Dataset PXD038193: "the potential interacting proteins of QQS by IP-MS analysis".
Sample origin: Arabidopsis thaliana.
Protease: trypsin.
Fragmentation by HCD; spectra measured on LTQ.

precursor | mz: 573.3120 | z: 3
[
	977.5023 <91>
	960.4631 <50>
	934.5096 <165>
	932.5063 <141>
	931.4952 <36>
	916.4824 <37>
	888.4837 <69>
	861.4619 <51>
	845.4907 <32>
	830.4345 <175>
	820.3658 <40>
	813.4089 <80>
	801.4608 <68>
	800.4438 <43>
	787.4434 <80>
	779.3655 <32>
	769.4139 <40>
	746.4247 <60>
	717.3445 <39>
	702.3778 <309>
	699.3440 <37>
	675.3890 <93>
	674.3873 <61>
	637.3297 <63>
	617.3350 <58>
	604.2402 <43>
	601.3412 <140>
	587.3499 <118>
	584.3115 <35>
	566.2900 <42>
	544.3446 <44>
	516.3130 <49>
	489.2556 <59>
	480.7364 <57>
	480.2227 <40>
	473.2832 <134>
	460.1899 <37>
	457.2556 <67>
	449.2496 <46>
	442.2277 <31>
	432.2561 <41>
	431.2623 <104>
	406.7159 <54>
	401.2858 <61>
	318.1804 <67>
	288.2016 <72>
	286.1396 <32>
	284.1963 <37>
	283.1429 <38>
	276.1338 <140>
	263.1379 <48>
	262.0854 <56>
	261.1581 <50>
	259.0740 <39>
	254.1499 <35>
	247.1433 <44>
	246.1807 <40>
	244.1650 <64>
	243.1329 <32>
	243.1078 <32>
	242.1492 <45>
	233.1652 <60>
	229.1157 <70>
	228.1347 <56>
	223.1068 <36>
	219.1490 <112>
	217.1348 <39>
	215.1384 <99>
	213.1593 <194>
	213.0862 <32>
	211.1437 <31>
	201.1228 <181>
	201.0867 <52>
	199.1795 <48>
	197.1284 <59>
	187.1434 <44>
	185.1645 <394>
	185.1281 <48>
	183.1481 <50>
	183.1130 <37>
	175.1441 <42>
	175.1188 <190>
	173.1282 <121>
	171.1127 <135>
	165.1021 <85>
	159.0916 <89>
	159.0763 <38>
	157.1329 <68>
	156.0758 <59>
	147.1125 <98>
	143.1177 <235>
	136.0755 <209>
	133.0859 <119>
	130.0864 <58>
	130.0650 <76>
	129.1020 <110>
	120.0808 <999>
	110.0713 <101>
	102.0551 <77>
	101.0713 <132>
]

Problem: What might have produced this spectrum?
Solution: FVGPSASAISSLQGQLR, probability 0.99

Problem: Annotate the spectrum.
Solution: Imm-Q (101.0713); Imm-F (120.0808); y1 (175.1188); a2 (219.1490); b2 (247.1433); internal-VGP (254.1499); y2 (288.2016); y4 (473.2832); y5-NH3 (584.3115); y5 (601.3412); b8-H2O (699.3440); b8 (717.3445); y7 (801.4608); b9 (830.4345); y8 (888.4837)